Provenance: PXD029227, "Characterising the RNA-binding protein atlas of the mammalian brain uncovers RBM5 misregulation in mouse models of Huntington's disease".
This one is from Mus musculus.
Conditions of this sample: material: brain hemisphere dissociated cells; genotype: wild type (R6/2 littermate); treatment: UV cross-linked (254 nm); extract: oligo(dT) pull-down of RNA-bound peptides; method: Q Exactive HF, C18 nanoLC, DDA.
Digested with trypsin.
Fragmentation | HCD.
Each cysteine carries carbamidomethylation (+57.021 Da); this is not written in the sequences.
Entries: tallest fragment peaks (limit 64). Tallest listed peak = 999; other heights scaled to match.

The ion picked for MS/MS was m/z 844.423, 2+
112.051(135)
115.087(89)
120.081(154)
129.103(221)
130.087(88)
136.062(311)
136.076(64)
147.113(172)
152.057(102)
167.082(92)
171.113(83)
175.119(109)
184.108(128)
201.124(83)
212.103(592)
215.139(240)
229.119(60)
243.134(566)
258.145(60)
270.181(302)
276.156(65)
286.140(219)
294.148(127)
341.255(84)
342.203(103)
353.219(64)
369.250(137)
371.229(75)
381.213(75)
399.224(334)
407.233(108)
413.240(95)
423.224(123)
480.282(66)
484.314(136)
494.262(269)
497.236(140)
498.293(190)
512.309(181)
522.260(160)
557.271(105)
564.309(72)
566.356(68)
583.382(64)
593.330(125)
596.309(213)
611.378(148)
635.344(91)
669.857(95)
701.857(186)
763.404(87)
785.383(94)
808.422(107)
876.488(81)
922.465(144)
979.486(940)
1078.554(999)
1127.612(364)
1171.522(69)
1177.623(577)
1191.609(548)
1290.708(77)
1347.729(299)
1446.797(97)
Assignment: IGDPNPW(+31.99)LQIDLM(+15.99)K
Reliability: 90%
PTMs: dioxidation on W7 and oxidation on M13
Theoretical neutral mass: 1686.8287 Da
Matched intensity: 26%
Bond coverage: 10 of 13
Protein match: Contactin-associated protein 1 (Cntnap1, O54991)
Protein's organism: Mus musculus
Stretches of unproven order: I1-G2, P4-N5, P6-W7
Fragment assignments:
ion	m/z
y1+ +K	147.11
y2+ +M(+15.99)	294.15
y3+ +L	407.23
y4+ +D	522.26
y5+ +I	635.34
y6+ +Q	763.40
y7+ +L	876.49
y9+ +PW(+31.99)	1191.61
y9++	596.31
y11++ +PN	701.86
b2+ +IG	171.11
b3+ +D	286.14
b5+ +PN	497.24
y1-H2O+	129.10
y1-NH3+	130.09
y9-CH4SO+	1127.61
y9-CH4SO++	564.31
y11-CH4SO++	669.86
a3+	258.15